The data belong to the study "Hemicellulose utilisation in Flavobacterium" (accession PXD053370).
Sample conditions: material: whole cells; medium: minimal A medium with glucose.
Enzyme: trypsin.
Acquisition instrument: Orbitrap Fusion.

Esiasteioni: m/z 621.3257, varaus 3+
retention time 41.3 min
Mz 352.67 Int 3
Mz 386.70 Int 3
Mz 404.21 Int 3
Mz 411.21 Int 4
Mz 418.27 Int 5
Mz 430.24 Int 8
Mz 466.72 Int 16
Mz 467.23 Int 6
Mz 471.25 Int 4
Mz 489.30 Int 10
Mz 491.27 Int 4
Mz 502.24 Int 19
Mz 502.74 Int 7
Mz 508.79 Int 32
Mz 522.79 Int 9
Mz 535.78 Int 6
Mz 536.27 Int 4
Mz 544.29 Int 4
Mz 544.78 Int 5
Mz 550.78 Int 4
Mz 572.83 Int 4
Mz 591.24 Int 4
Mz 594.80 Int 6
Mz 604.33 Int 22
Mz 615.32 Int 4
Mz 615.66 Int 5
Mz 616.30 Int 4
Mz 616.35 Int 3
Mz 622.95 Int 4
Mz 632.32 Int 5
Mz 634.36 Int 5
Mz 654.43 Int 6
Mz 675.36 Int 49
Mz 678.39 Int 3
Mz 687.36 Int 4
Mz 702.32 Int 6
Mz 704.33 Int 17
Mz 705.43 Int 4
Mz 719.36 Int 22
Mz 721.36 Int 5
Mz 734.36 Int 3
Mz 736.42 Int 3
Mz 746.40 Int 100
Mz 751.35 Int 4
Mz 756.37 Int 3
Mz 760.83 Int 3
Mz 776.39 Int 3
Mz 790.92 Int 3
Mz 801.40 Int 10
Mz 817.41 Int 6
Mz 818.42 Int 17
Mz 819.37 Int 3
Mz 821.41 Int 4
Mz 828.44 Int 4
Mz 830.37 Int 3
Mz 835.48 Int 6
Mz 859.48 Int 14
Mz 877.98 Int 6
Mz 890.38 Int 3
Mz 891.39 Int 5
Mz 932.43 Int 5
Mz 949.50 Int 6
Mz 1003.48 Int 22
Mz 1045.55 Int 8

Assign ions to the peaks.
- 418.27: y4+
- 489.30: y5+ +A
- 604.33: y6+ +D
- 675.36: y7+ +A
- 746.40: y8+ +A
- 859.48: y9+ +I
- 430.24: y9++
- 1045.55: y11+ +DA
- 591.24: b5+
- 704.33: b6+ +L
- 352.67: b6++
- 817.41: b7+ +I
- 932.43: b8+ +D
- 466.72: b8++
- 1003.48: b9+ +A
- 502.24: b9++
- 751.35: b15++
- 615.32: precursor-H2O+++
- 615.66: precursor-NH3+++

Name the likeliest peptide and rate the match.
MN[Deamidated]KSELIDAIAADAGITK
Conf.: 95%

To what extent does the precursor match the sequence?
The deviation from the calculated m/z of 621.3240 is +2.7 ppm.